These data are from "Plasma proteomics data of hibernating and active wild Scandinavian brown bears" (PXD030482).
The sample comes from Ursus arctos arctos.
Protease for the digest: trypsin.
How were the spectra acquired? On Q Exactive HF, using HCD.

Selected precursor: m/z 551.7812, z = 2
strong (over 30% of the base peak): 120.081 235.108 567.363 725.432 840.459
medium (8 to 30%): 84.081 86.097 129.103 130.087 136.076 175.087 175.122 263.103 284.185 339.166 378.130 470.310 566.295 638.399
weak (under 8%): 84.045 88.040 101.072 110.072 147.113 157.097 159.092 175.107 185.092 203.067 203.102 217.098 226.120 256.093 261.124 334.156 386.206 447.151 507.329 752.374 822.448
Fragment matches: a1 at 88.040, immonium F at 120.081, y1 at 175.122, int(DS) at 203.067, a2 at 235.108, b2 at 263.103, y5(2+) at 284.185, b3 at 378.130, b4-H2O at 447.151, y4 at 470.310, y5 at 567.363, y6 at 638.399, y7 at 725.432, y8-H2O at 822.448, y8 at 840.459
Suggested sequence: DFDSAPPVVR [very high, 99%]
Elemental formula: C49H75N13O16; Explained intensity: 69%; Backbone bonds with an ion: 6 of 9; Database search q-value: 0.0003